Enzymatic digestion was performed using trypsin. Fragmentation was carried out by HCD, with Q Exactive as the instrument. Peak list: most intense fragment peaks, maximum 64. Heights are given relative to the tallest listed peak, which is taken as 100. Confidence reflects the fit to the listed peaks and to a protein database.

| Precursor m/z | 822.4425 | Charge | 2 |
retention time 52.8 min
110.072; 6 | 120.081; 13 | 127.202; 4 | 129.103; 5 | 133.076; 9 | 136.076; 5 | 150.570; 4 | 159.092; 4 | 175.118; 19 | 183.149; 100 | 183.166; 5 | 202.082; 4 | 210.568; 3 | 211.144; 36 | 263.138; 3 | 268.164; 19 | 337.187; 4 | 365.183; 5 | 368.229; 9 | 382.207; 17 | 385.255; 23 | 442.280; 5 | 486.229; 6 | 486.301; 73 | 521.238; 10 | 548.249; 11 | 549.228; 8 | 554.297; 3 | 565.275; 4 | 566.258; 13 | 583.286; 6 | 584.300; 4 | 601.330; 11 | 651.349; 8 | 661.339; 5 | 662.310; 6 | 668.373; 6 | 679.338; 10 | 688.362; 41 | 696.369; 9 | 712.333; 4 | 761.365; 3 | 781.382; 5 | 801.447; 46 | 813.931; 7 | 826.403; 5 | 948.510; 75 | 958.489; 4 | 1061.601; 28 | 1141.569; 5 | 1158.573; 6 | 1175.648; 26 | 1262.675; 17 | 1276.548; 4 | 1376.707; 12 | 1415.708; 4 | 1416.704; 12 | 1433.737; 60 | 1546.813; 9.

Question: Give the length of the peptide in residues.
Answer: The peptide is 15 residues long.

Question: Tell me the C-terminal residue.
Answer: R (arginine).

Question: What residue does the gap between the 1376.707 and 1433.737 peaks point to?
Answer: Delta = 57.030; match: glycine (G) (residue mass 57.021).

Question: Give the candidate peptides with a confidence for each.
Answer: PLGNSNLFLSDTPLR
Probability correct: 99%

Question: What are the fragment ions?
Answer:
183.149  a2
948.510  y8
486.301  y4
1433.737  y13
801.447  y7
688.362  y6
211.144  b2
1061.601  y9
1175.648  y10
385.255  y3
175.118  y1
268.164  b3
1262.675  y11
382.207  b4
120.081  imm F
566.258  b6-17
1376.707  y12
1416.704  y13-17
601.330  y5
679.338  b7-17
1546.813  y14
368.229  y3-17
696.369  b7
813.931  parent-17^2
1158.573  b11
668.373  a7
583.286  b6
1141.569  b11-17
826.403  b8-17
365.183  b4-17
565.275  b6-18
1415.708  y13-18
202.082  int NS
584.300  y5-17

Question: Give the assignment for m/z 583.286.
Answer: The ion observed at m/z 583.286 is b6. It represents the first 6 residues (PLGNSN), charge 1+.

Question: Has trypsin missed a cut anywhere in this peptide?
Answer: Zero.

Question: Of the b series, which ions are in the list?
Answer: b2, b3, b4, b6, b7 and b11.